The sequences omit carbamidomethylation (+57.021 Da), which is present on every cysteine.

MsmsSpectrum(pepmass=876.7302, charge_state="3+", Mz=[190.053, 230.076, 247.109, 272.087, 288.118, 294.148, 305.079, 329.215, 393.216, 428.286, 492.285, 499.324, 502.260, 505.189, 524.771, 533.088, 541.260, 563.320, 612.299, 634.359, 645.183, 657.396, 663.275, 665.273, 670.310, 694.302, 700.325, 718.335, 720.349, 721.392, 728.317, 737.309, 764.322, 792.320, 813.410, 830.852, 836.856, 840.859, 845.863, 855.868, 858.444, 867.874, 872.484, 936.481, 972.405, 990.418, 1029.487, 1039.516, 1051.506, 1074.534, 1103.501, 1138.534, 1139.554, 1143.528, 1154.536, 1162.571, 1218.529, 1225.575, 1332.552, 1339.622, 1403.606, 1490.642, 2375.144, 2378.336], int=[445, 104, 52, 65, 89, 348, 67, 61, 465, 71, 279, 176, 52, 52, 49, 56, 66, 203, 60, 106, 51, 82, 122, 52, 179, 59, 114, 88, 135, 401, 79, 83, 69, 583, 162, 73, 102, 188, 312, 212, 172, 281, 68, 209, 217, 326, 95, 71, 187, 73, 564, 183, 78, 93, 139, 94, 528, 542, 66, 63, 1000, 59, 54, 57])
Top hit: [Acetyl]-M[Oxidation]DTTREPTLDNASSDSQSAAVVM[Oxidation]K (0.99)
Modifications: acetylation on the N-terminus, oxidation on M1 and oxidation on M23 | Elemental formula: C104H174N30O45S2 | Explained intensity: 71% | Backbone bonds with an ion: 17 of 23 | Taxon: Nitrososphaera viennensis | Order not shown by the fragments: T3-R5, P7-T8, N11-A12, S16-Q17, M23-K24
Ions assigned:
  190.053 b1
  230.076 int(DN)
  247.109 int(VM[Oxidation])
  294.148 y2
  305.079 b2
  393.216 y3
  428.286 y4-CH4SO
  492.285 y4
  499.324 y5-CH4SO
  541.260 int(PTLDN)
  563.320 y5
  612.299 int(PTLDNA)
  634.359 y6
  657.396 y7-CH4SO
  663.275 b5
  721.392 y7
  728.317 b6-CH4SO
  737.309 b13-NH3^2+
  764.322 a6
  792.320 b6
  872.484 y9-CH4SO
  936.481 y9
  972.405 b8-H2O
  990.418 b8
  1051.506 y10
  1074.534 y11-CH4SO
  1103.501 b9
  1138.534 y11
  1154.536 b10-CH4SO
  1218.529 b10
  1225.575 y12
  1403.606 b12
  1490.642 b13
  2375.144 y23-CH4SO

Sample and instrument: Organism: Nitrososphaera viennensis EN76. Sample conditions: strain: EN76; material: membrane fraction; medium: freshwater medium with ammonium chloride and pyruvate; setting: continuous bioreactor culture; extract: n-dodecyl-beta-D-maltoside solubilised membrane proteins, gel bands. The proteins were cleaved with trypsin. Instrument of acquisition: Q Exactive HF. The software merged each recognised isotope cluster into one peak at charge 1.